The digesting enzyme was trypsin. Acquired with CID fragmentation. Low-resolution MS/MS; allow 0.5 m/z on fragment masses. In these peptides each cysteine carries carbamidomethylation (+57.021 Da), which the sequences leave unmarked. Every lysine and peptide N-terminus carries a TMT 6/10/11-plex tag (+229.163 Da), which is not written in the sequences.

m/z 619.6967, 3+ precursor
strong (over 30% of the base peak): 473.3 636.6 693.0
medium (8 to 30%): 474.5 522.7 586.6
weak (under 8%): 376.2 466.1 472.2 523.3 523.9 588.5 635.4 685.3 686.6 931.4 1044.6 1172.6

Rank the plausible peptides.
SEAALDDLQVLPK (confidence 0.99)

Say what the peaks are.
376.2,y1 +K
473.3,y2 +P
931.4,b7
1044.6,b8 +L
522.7,b8^2
1172.6,b9 +Q
636.6,b10^2 +V
693.0,b11^2 +L
586.6,y3 or b9^2

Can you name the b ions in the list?
b7, b8, b9, b10 and b11.

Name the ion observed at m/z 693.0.
You are looking at b11^2 at m/z 693.0, which corresponds to the first 11 residues (SEAALDDLQVL), charge 2+.

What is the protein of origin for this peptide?
Capping protein inhibiting regulator of actin like (Cracdl, E9Q3M9, Mus musculus), residues 828 to 840.

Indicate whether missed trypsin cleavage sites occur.
Zero.